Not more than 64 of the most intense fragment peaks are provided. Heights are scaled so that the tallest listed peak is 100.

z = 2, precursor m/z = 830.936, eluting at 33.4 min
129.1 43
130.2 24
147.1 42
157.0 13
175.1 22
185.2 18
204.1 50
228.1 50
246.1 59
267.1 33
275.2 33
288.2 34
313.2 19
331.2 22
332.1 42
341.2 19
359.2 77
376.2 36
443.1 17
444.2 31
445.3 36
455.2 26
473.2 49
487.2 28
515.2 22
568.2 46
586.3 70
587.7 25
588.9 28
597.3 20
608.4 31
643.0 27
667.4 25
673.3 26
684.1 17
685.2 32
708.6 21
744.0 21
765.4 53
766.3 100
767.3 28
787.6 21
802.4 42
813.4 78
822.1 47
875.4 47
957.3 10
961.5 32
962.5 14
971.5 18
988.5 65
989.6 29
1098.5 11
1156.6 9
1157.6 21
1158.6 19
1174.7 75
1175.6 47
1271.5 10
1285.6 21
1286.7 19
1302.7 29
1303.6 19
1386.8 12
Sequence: SSALQWLNKEQTAGK 99%
Monoisotopic mass: 1659.8580 Da
Bonds covered: 11 of 14
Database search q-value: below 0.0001
Protein's organism: Xenopus laevis
Residues whose order the peaks leave open: N8-E10, G14-K15
Fragment annotation: 129.1 = y1-H2O+, 147.1 = y1+ or a2+, 157.0 = b2-H2O+, 175.1 = b2+, 204.1 = y2+, 228.1 = b3-H2O+, 246.1 = b3+, 275.2 = y3+, 331.2 = a4+, 341.2 = b4-H2O+, 359.2 = b4+, 376.2 = y4+, 487.2 = b5+, 587.7 = y10++, 673.3 = b6+, 708.6 = y12++, 744.0 = y13++, 787.6 = y14++, 822.1 = precursor-H2O++, 875.4 = y8+, 971.5 = y9-NH3+, 988.5 = y9+, 989.6 = y9+ 13C, 1156.6 = y10-H2O+, 1157.6 = b10+, 1158.6 = b10+ 13C, 1174.7 = y10+, 1175.6 = y10+ 13C, 1285.6 = b11+, 1286.7 = b11+ 13C, 1302.7 = y11+, 1303.6 = y11+ 13C, 1386.8 = b12+

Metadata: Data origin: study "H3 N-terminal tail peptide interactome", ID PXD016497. Species of origin: Xenopus laevis. Sample details: material: egg extract; extract: biotinylated H3.3 N-terminal tail peptide pull-down, streptavidin beads. The digesting enzyme was trypsin. The fragmentation method was HCD, and the measurements were made on Orbitrap Fusion. Low-resolution MS/MS; allow 0.5 m/z on fragment masses.